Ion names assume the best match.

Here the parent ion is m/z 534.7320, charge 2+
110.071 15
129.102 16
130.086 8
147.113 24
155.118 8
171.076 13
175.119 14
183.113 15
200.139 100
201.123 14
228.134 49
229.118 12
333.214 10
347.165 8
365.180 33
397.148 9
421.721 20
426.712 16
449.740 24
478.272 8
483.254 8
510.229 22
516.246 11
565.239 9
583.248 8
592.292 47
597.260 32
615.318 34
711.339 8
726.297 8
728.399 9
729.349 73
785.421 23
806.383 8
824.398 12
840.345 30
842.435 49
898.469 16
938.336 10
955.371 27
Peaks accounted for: {"175.119": "y1 +R", "347.165": "y3 +GD", "510.229": "y4 +Y", "597.260": "y5 +S", "726.297": "y6 +E", "840.345": "y7 +N", "955.371": "y8 +D", "229.118": "b2 +LD", "938.336": "y8-NH3", "201.123": "a2"}
ID: LDNESYGDR
Probability: 99%
Modified residues: none | Elemental formula: C43H65N13O19 | Monoisotopic mass: 1067.4520 Da | Explained intensity: 21% | Bond coverage: 7 of 8 | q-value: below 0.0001 | Protein: Repetin (RPTN, A0A3Q1M4I0)
Probable co-eluting peptide: NIIHGSDSVK/2 at m/z 535.29, with y1 147.113, b2 228.134, y3 333.214, b4 478.272, y6 592.292, y7 729.349, y8 842.435

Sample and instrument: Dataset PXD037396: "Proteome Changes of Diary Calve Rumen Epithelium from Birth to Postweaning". Sample species: Bos taurus. The digesting enzyme was trypsin. Fragmentation was carried out by HCD, with Q Exactive HF as the instrument.